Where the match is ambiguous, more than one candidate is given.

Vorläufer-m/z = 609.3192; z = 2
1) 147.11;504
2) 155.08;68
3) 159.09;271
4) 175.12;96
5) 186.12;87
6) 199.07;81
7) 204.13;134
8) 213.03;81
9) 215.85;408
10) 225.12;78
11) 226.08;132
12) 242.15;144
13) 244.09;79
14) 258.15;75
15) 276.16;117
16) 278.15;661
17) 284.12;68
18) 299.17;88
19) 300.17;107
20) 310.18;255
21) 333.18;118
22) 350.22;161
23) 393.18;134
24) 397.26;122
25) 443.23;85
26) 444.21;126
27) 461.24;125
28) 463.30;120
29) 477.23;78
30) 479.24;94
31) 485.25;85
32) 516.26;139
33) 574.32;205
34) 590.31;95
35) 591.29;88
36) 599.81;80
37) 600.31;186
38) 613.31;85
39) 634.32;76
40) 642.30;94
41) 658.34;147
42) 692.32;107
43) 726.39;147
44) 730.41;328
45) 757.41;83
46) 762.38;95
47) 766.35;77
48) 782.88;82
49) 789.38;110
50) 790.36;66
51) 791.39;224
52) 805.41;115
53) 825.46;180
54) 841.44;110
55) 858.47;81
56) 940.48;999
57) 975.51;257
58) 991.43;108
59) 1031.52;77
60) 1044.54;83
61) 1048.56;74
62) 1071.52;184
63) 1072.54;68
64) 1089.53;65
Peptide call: NVRDQLVDMK
Reliability: 0.99
PTMs: none
Calculated monoisotopic mass: 1216.6234 Da
Mass error: +0.4 ppm
Matched intensity: 33%
Cleavages seen: 5 of 9
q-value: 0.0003
Organism: Bos taurus
Order taken from the database: N1-Q5
Marked peaks: y1 at 147.11, a2 at 186.12, y2 at 278.15, y3 at 393.18, p-H2O(2+) at 600.31, b5 at 613.31, b6 at 726.39, b7 at 825.46, b8 at 940.48, b9 at 1071.52

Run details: Species: Bos taurus. Conditions of this sample: material: testes parenchyma. Digestion protease: trypsin. Data were collected with HCD fragmentation on Q Exactive.